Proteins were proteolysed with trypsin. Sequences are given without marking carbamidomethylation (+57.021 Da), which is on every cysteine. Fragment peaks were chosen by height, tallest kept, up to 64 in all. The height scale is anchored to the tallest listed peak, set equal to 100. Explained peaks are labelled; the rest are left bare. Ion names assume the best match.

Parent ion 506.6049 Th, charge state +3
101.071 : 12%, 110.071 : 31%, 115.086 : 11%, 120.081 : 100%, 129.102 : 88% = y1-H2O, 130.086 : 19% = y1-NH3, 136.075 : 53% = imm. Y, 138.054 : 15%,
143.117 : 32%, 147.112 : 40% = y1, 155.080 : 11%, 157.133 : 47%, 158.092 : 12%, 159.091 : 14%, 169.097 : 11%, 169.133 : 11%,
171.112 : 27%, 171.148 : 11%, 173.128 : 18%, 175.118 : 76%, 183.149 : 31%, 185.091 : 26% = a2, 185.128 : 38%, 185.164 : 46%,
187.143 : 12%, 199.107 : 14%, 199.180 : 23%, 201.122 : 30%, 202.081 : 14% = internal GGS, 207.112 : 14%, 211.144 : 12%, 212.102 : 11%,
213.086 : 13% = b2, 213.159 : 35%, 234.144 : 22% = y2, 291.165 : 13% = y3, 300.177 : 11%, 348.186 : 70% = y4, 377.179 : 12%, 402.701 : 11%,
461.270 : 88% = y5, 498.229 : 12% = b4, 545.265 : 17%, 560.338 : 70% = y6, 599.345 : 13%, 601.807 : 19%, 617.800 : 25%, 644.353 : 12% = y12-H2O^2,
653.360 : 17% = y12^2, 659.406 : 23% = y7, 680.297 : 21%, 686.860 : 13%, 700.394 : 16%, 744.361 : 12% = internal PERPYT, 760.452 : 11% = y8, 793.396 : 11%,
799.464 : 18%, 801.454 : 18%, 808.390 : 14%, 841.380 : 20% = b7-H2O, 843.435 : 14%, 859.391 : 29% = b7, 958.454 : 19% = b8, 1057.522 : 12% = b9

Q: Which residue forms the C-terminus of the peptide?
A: Lysine (K).

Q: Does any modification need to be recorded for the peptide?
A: Modifications to report: none.

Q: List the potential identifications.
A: DPERPYTVVLGGSK (99%)

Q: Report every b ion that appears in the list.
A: b2, b4, b7, b8 and b9.